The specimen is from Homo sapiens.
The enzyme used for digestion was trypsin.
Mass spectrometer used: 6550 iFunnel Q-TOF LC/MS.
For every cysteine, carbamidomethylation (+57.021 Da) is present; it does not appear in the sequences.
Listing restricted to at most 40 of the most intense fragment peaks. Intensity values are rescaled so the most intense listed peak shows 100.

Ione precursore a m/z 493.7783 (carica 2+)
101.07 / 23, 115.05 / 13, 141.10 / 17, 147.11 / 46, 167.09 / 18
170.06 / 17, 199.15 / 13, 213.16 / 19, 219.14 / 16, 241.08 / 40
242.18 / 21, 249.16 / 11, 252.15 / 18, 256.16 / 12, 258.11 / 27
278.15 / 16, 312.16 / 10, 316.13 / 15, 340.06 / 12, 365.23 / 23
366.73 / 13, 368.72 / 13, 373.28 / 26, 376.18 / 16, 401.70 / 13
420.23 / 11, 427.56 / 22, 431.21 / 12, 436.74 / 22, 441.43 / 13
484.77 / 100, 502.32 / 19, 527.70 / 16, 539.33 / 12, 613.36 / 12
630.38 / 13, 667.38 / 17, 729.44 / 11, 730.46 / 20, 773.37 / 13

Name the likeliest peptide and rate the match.
QEVQELLK
Probability: 99%
Alternative assignments: none found

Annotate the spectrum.
101.07 a_1 | 147.11 y_1 | 241.08 b_2-17 | 258.11 b_2 | 365.23 y_6^2+ | 373.28 y_3 | 484.77 prec-18^2+ | 502.32 y_4 | 613.36 y_5-17 | 630.38 y_5 | 729.44 y_6

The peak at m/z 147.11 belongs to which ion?
m/z 147.11 corresponds to y_1, i.e. the last residue (K), charge 1+.

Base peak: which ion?
That's prec-18^2+ at m/z 484.77, in other words the whole peptide after loss of water.

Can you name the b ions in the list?
b2.

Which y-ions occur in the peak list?
y1, y3, y4, y5 and y6.